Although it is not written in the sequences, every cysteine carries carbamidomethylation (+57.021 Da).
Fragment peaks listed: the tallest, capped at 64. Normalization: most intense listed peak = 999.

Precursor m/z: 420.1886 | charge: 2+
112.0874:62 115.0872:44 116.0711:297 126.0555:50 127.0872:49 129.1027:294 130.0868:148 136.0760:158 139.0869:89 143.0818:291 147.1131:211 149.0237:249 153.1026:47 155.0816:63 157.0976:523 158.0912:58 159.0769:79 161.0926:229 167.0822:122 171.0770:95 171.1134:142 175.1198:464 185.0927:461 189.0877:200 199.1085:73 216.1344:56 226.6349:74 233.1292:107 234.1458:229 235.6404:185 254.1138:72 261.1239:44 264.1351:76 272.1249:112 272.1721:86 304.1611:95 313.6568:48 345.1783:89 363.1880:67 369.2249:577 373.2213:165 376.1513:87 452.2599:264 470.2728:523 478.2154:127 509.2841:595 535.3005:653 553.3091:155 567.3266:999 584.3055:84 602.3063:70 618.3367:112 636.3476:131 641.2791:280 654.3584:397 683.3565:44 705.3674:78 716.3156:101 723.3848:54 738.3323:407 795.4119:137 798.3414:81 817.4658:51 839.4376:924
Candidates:
- TPYDESK (very likely)
Mods: none | Precursor error: -9.8 ppm | Intensity explained: 18% | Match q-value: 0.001 | Protein match: Nucleosome-remodeling factor subunit BPTF (BPTF, Q12830) | Location: 2874-2880 | Precursor neutral mass: 838.363 Da
Fragment matches: 129.10 -> y1-H2O, 130.09 -> y1-NH3, 136.08 -> immonium Y, 147.11 -> y1, 171.11 -> a2, 199.11 -> b2, 216.13 -> y2-H2O, 234.15 -> y2, 345.18 -> y3-H2O, 363.19 -> y3, 478.22 -> y4, 641.28 -> y5, 738.33 -> y6

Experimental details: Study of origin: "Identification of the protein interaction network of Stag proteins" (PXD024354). The sample analysed here came from Homo sapiens. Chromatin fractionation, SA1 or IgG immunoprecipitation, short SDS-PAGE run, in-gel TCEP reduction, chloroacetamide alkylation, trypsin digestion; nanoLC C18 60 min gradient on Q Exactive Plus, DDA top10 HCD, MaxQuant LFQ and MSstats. Sample details: strain: HCT116 RAD21-mAID-mClover OsTIR1; material: chromatin-bound protein immunoprecipitate. Protein digestion was performed with trypsin. Peaks come from MaxQuant's processed lists, in which most multiply charged fragments are given as 1+.